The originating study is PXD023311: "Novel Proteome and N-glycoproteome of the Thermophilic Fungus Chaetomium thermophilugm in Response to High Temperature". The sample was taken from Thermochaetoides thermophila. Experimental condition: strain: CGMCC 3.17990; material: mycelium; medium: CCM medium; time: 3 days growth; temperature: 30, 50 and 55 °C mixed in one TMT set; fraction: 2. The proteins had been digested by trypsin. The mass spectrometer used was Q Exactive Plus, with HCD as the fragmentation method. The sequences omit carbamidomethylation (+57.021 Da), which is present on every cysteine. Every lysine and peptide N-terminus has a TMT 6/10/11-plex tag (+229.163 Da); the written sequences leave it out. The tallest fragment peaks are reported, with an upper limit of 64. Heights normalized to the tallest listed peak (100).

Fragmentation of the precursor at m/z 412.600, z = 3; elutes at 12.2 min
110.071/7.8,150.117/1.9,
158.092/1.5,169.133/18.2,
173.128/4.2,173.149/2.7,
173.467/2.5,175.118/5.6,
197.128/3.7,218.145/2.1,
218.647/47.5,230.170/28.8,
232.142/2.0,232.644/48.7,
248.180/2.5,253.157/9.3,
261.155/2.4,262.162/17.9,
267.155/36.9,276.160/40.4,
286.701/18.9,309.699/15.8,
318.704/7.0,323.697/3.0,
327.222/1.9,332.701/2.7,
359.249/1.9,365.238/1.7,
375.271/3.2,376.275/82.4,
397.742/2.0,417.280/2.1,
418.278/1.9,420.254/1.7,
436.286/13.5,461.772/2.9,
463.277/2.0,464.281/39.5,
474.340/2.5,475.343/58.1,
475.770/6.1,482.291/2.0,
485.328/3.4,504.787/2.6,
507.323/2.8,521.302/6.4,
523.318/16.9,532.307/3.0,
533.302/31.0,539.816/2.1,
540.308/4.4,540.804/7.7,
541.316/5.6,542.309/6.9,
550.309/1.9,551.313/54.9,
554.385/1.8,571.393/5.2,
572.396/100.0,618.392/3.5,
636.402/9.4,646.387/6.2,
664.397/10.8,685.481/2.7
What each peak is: 110.07 -> imm(H), 169.13 -> int. PV-28, 197.13 -> int. PV, 230.17 -> tag ion, 232.64 -> b2^2+, 267.16 -> b3-18^2+, 276.16 -> b3^2+, 286.70 -> y3^2+, 323.70 -> b4-18^2+, 327.22 -> b1, 332.70 -> b4^2+, 359.25 -> y1-17, 376.28 -> y1, 436.29 -> a2, 464.28 -> b2, 475.34 -> y2, 523.32 -> a3, 533.30 -> b3-18, 551.31 -> b3, 554.39 -> y3-18, 572.40 -> y3, 618.39 -> parent^2+, 636.40 -> a4, 646.39 -> b4-18, 664.40 -> b4, 685.48 -> y4
Interpretation: PHSLPVK
Match confidence: 98%
Other contenders: none close
Calculated mass: 1234.7803 Da
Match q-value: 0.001